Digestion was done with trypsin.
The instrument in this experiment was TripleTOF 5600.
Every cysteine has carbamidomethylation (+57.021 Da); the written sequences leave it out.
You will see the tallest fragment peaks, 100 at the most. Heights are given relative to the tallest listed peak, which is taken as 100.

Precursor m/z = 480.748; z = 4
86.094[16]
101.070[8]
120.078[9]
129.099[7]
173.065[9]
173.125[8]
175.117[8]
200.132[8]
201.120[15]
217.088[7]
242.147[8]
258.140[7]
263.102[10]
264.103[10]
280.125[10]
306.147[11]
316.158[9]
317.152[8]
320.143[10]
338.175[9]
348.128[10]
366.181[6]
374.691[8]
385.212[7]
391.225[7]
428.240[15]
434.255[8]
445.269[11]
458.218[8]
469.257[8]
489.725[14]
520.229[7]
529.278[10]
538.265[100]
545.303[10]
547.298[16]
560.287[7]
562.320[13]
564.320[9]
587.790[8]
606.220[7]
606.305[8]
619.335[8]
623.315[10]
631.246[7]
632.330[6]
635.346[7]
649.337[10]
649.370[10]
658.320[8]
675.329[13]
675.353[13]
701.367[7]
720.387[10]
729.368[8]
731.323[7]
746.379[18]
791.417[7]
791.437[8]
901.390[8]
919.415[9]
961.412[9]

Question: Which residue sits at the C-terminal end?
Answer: Residue: arginine (R).

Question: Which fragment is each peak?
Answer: 175.12: y1 +R; 445.27: y3 +NR; 560.29: y4 +D; 374.69: y6²⁺ +ST; 489.73: y8²⁺ +TE; 538.27: y9²⁺ +P; 587.79: y10²⁺ +V; 623.32: y11²⁺ +A; 306.15: b3 +FSA; 547.30: b5 +LQ; 675.35: b6 +Q; 746.38: b7 +A; 428.24: y3-NH3; 366.18: y6-NH3²⁺; 529.28: b5-H2O; 658.32: b6-NH3; 729.37: b7-NH3; 86.09: immonium L/I

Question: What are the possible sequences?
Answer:
1) FSALQQAVPTESTDNRR - highly likely, 90%